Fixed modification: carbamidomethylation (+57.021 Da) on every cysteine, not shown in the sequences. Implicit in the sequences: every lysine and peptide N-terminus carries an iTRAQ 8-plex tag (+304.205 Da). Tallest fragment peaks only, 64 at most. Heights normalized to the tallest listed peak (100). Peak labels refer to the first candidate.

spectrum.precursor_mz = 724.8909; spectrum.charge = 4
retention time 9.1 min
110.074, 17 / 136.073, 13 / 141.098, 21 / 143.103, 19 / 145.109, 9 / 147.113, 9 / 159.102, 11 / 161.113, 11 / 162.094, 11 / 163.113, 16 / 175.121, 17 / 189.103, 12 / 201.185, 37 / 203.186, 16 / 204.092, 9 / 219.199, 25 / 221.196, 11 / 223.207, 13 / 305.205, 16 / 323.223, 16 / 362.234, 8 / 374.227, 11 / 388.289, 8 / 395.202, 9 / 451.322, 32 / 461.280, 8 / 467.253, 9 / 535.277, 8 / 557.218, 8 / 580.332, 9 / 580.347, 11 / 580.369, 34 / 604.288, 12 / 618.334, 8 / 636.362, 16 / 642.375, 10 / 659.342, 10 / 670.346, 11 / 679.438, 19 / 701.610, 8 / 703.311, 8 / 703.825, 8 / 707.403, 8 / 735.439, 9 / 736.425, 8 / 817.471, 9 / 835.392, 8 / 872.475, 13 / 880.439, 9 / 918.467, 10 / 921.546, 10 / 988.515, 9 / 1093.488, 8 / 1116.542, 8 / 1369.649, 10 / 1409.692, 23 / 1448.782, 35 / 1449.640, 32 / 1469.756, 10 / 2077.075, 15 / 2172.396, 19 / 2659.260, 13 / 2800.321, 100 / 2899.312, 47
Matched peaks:
451.322 → y1 +K
580.369 → y2 +E
679.438 → y3 +V
921.546 → y5 +EL
461.280 → y5++
636.362 → b3 +TTE
872.475 → b5 +VH
1116.542 → b7 +DE
988.515 → b12++
659.342 → b12+++
618.334 → b3-H2O
1448.782 → parent++
110.074 → imm. H
Plausible peptides:
#1 TTEVHDEKPSNEELVEK [90%]
Modified residues: only the fixed ones | Molecular formula: C104[13C]21H206N31[15N]3O43 | Mass error: -8.6 ppm | Cleavages seen: 7 of 16 | Observed mass: 2895.534 Da

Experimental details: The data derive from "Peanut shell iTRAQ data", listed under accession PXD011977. The sample under study is from Arachis hypogaea. Experimental condition: run type: fraction series; material: shell; extract: high-pH reversed-phase peptide fraction; itraq channels: mixed treatment conditions. The proteins underwent trypsin digestion. The peptides were measured on TripleTOF 5600.